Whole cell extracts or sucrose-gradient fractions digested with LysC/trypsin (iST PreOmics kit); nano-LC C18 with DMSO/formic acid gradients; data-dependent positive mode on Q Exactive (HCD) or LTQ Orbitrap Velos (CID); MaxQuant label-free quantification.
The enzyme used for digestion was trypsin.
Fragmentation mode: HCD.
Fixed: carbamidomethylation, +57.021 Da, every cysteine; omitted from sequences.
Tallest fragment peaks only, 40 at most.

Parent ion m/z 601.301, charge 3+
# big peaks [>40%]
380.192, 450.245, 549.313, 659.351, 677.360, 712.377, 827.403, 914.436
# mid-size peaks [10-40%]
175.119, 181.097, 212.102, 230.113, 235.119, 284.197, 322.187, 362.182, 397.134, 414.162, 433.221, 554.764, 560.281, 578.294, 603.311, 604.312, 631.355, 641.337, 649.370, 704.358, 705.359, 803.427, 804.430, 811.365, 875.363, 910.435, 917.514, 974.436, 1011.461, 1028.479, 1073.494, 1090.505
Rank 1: ELHPTVPNSDYVQFR [99%]
Modified residues: none
Molecular formula: C81H120N22O25
Monoisotopic mass: 1800.8795 Da
Explained intensity: 70%
Observed mass: 1800.881 Da
Marked peaks: y5 at 712.377, y4 at 549.313, y3 at 450.245, b6 at 677.360, b3 at 380.192, b6-H2O at 659.351, y7 at 914.436, y6 at 827.403, int. PN at 212.102, y8 at 1028.479, b3-H2O at 362.182, y1 at 175.119, int. PNSD at 414.162, y2 at 322.187, b5-H2O at 560.281, b10 at 1090.505, b5 at 578.294, a6 at 649.370, b10-NH3 at 1073.494, int. HP at 235.119, y3-NH3 at 433.221